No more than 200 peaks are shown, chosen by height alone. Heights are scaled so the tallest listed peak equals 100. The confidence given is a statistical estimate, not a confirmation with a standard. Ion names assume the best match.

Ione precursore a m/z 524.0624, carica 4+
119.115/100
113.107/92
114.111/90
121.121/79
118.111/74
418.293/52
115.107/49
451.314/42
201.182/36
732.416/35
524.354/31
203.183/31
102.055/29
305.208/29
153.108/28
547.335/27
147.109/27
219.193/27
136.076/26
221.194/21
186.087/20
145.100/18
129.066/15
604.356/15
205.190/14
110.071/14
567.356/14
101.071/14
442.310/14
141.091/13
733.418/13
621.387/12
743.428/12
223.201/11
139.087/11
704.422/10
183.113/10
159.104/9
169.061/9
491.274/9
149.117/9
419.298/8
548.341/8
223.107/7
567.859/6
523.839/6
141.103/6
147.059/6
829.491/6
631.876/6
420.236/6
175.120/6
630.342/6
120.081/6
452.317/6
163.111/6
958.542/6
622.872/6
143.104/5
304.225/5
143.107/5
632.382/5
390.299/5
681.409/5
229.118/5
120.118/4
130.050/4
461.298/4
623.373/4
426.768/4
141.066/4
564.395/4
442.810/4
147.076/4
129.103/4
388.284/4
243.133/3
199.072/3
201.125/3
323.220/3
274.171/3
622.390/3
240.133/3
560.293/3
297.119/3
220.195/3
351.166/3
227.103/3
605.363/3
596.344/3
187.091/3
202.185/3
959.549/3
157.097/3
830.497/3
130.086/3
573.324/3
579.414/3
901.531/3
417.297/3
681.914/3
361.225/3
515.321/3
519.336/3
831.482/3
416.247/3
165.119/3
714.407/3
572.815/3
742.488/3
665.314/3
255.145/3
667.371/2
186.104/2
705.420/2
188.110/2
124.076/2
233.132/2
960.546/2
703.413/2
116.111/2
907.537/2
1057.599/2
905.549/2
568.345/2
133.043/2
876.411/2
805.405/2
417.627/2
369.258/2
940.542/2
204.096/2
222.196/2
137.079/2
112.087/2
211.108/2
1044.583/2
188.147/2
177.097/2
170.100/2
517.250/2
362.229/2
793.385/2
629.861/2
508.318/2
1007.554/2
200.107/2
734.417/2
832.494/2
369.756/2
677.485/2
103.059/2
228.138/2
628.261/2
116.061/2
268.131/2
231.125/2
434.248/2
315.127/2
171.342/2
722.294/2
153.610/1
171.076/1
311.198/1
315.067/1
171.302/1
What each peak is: 451.314 y1; 442.310 y2^2; 567.356 y4^2; 631.876 y5^2; 681.409 y6^2; 418.293 b1; 547.335 b2; 604.356 b3; 732.416 b4; 831.482 b5; 622.872 y5-18^2; 714.407 b4-18; 390.299 a1; 519.336 a2; 704.422 a4; 297.119 int EGQ-18; 315.127 int EGQ; 101.071 imm(Q); 102.055 imm(E); 136.076 imm(Y); 305.208 tag ion; 113.107 reporter ion; 114.111 reporter ion; 115.107 reporter ion; 116.111 reporter ion; 118.111 reporter ion; 119.115 reporter ion; 120.118 reporter ion; 121.121 reporter ion; 103.059 imm(E) isotope; 137.079 imm(Y) isotope; 419.298 b1 isotope; 442.810 y2^2 isotope; 452.317 y1 isotope; 548.341 b2 isotope; 567.859 y4^2 isotope; 605.363 b3 isotope; 623.373 y5-18^2 isotope; 632.382 y5^2 isotope; 681.914 y6^2 isotope; 705.420 a4 isotope; 733.418 b4 isotope; 734.417 b4 2nd isotope
Top candidate: [+304.2054]-LEGQVESYK[+304.2054]K[+304.2054] (prob. 0.99)
PTMs: an iTRAQ 8-plex tag on the N-terminus, an iTRAQ 8-plex tag on K9 and an iTRAQ 8-plex tag on K10 | Share of listed intensity explained: 57% | Precursor neutral mass: 2092.220 Da

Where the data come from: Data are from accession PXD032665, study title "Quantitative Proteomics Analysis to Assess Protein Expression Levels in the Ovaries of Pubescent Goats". The sample is from Capra hircus. Recorded for this sample: strain: Anhui white goat; material: ovary; itraq mix: prepubertal and pubertal ovaries. Digestion: trypsin. Source instrument: Q Exactive HF.